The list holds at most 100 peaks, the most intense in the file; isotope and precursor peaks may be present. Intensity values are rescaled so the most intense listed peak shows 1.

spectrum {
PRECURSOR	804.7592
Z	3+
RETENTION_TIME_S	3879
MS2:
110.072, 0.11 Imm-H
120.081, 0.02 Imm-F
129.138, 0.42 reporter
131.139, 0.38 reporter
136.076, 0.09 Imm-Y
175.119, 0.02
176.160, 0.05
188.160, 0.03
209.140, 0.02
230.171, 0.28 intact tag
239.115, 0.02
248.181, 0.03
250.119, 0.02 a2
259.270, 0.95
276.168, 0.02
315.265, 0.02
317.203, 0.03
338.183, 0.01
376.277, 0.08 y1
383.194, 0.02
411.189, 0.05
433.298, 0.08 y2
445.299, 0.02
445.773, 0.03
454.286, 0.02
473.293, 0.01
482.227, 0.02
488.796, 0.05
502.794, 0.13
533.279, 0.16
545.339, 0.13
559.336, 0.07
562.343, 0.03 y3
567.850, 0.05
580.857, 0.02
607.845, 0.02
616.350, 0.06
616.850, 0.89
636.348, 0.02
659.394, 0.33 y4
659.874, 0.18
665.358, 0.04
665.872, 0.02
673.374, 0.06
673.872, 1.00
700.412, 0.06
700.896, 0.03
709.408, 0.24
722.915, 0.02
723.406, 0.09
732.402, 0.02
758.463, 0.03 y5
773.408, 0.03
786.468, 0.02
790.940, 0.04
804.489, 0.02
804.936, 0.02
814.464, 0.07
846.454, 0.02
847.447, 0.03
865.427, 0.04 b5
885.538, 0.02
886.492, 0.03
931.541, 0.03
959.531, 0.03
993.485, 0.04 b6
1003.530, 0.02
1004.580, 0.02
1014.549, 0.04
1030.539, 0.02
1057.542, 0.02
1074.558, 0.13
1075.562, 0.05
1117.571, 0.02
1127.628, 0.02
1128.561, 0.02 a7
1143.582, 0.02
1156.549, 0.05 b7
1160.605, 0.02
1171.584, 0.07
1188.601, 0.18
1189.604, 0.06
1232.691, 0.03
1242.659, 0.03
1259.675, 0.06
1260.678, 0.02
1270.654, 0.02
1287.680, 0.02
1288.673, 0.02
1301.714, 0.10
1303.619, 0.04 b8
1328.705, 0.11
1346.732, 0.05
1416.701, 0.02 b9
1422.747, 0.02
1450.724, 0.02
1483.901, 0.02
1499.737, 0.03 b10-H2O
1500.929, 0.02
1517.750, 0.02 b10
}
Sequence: NYDK(tmt)DQYFLTHVPEGK(tmt) - probable
Mods: a TMT 6/10/11-plex tag on K4 and a TMT 6/10/11-plex tag on K16; Elemental formula: C105[13C]8H168N24[15N]2O32; Monoisotopic mass: 2411.2527 Da; Mass error: +1.3 ppm; Intensity explained: 25%; Backbone bonds with an ion: 11 of 15; Protein's organism: Bacillus subtilis; Measured neutral mass: 2411.256 Da; Stretches of unproven order: N1-D5

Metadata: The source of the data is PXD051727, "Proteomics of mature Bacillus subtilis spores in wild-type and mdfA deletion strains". This one is from Bacillus subtilis PY79. Recorded for this sample: strain: PY79; material: mature spores; extract: high pH reversed-phase peptide fraction; fraction: 3. Peptides were generated by digestion with trypsin. Data were collected on Orbitrap Fusion.